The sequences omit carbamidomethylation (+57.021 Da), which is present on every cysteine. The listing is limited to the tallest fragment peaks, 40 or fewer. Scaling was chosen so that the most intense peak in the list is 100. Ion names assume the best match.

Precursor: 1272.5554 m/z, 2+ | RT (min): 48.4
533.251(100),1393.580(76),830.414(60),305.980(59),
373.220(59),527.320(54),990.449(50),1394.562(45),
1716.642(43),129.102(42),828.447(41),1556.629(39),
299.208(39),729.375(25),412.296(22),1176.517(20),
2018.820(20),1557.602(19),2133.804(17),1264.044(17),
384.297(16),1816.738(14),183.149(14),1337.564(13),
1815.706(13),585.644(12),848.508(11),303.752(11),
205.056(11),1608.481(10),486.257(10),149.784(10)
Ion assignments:
373.220 y3+ +PTR
533.251 y4+ +C
830.414 y7+ +PTV
990.449 y8+ +C
1176.517 y10+ +GE
1393.580 y12+ +GC
1556.629 y13+ +Y
1716.642 y14+ +C
299.208 b3+ +KAV
412.296 b4+ +I
527.320 b5+ +D
729.375 b7+ +SD
828.447 b8+ +V
384.297 a4+
1264.044 p-NH3++
Suggested sequence: KAVIDSDVCYGCGECPTVCPTR
Confidence in the match: 99%
Also possible: none in contention
PTMs: only the fixed ones
Molecular formula: C103H166N30O37S4
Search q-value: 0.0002
Protein match: Ferredoxin (CD630_02950, Q18D37)
Protein positions: 218-239

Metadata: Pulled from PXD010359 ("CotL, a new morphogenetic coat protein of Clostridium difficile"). Species sampled: Clostridioides difficile 630. Recorded for this sample: strain: 630; material: spores; extract: total spore proteins, urea 8 M. Protease used: trypsin. Spectra were recorded on Q Exactive HF using HCD fragmentation.